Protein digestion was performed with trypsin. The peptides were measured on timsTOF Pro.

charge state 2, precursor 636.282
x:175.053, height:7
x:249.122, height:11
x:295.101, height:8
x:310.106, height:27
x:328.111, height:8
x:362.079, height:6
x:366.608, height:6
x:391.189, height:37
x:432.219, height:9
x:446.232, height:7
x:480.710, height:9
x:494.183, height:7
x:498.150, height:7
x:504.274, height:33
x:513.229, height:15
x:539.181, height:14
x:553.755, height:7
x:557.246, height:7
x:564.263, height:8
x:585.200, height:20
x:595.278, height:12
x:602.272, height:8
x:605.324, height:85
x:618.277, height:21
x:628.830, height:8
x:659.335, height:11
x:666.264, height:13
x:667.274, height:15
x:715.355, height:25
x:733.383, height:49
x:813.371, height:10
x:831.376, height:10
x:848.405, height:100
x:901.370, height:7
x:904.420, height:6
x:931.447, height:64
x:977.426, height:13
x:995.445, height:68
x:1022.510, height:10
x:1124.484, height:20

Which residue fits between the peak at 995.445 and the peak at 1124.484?
They sit 129.039 apart, and that matches glutamate (E) (residue mass 129.043).

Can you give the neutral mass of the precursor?
1270.549 Da, obtained as 2 × (m/z − 1.00728).

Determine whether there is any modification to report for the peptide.
Modified: yes (oxidation on M3).

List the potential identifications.
FEM[Oxidation]DQTLSER (almost certain, 99%)

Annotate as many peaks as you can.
[(391.189, "y3 +SER"), (504.274, "y4 +L"), (605.324, "y5 +T"), (733.383, "y6 +Q"), (848.405, "y7 +D"), (995.445, "y8 +M[Oxidation]"), (1124.484, "y9 +E"), (539.181, "b4"), (831.376, "y7-17"), (931.447, "y8-64"), (977.426, "y8-18"), (249.122, "a2")]

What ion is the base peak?
The m/z 848.405 peak is y7, meaning the last 7 residues (DQTLSER), charge 1+.